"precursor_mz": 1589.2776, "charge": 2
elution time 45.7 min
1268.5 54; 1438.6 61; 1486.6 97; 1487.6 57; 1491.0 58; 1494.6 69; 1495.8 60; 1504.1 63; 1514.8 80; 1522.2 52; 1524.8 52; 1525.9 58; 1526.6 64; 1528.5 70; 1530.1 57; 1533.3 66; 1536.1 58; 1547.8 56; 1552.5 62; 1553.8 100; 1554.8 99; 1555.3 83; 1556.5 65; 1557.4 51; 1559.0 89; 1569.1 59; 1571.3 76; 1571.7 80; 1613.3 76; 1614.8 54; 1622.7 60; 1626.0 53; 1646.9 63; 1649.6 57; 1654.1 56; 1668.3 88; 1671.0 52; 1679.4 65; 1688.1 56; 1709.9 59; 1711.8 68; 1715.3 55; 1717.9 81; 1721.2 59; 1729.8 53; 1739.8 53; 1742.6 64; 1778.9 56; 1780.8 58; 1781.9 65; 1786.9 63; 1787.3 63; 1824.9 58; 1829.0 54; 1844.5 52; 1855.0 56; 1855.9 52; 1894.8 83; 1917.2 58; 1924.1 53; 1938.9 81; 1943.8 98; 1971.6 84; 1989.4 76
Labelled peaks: 1494.6 [y14], 1622.7 [y16], 1709.9 [y17], 1780.8 [y18], 1943.8 [y19], 1495.8 [y14 isotope], 1781.9 [y18 isotope]
Peptide candidates:
- EGTQYALSVTALYASGAGDALFGEGTTLEER (possible, 40%)
Precursor neutral mass: 3176.541 Da

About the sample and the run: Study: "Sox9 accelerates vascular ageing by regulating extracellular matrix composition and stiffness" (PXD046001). Sample organism: Homo sapiens. The sample: strain: primary aortic vascular smooth muscle cells; material: decellularized extracellular matrix; genotype: control; cell state: replicatively senescent (late passage). Digestion protease: trypsin. The data come from Orbitrap Fusion Lumos. Fragment masses are of low resolution, good to about 0.5 m/z.